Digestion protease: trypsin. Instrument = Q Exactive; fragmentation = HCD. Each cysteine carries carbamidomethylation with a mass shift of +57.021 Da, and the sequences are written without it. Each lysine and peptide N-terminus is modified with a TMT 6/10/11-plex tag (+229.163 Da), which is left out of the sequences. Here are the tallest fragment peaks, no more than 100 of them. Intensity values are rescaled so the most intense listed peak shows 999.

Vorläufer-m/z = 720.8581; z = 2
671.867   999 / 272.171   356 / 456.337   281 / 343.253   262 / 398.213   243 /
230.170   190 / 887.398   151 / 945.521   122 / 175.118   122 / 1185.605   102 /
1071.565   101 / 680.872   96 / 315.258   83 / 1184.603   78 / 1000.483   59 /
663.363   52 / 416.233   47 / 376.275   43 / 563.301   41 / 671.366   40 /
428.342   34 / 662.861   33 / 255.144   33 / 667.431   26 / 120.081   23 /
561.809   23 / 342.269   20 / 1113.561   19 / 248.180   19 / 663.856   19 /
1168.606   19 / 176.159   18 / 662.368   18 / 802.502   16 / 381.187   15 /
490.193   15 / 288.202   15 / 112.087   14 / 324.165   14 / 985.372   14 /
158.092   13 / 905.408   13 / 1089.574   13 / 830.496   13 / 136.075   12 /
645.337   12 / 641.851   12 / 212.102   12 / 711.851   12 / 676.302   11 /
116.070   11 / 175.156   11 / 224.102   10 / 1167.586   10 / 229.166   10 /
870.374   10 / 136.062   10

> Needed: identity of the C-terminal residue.
The residue is arginine (R).

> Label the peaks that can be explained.
175.12 [y1 +R], 272.17 [y2 +P], 985.37 [y8], 343.25 [b1 +I], 456.34 [b2 +I], 667.43 [b4 +PN], 830.50 [b5 +Y], 945.52 [b6 +D], 158.09 [y1-NH3], 255.14 [y2-NH3], 398.21 [y4-H3PO4], 676.30 [y6-H3PO4], 887.40 [y8-H3PO4], 1000.48 [y9-H3PO4], 1071.57 [b8-H3PO4], 1168.61 [b9-H3PO4], 315.26 [a1], 428.34 [a2], 802.50 [a5], 671.87 [p-H3PO4^2], 711.85 [p-H2O^2], 212.10 [internal PN], 490.19 [internal PNYD], 112.09 [imm(R-NH3)], 136.08 [imm(Y)], 230.17 [tag ion]

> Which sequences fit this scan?
IIPNYDGS(ph)PR
Confidence in the match: 0.99

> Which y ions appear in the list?
y1, y2 and y8.

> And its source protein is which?
Acetoacetate decarboxylase (adc, P23670), residues 170 to 179.

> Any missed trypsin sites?
Missed cleavages: none.

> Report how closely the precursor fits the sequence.
The theoretical m/z is 720.8579, which gives an error of +0.3 ppm.